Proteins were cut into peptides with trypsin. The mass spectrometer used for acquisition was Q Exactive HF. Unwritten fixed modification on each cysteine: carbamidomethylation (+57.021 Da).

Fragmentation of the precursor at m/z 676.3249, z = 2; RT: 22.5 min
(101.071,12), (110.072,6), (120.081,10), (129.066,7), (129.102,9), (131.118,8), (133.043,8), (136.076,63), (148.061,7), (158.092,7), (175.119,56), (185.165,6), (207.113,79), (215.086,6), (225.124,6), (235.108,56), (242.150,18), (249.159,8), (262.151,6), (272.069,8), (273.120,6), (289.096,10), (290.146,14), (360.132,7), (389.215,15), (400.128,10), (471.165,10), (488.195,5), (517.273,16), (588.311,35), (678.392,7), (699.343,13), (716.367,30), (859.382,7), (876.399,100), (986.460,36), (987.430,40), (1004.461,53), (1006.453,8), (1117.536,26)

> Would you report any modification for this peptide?
No reportable modification.

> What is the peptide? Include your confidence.
  AYIQCQAQVDR [confident]

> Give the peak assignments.
* 101.071 = imm Q
* 133.043 = imm C(cam)
* 136.076 = imm Y
* 158.092 = y1-NH3+
* 175.119 = y1+
* 207.113 = a2+
* 235.108 = b2+
* 242.150 = IQ internal
* 273.120 = y2-NH3+
* 289.096 = QC internal
* 290.146 = y2+
* 360.132 = CQA internal
* 389.215 = y3+
* 488.195 = QCQA internal
* 517.273 = y4+
* 588.311 = y5+
* 699.343 = y6-NH3+
* 716.367 = y6+
* 859.382 = y7-NH3+
* 876.399 = y7+
* 987.430 = y8-NH3+
* 1004.461 = y8+
* 1117.536 = y9+

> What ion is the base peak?
The signal at m/z 876.399 is annotated y7+: the last 7 residues (CQAQVDR), charge 1+.

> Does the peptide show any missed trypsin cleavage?
The peptide contains none.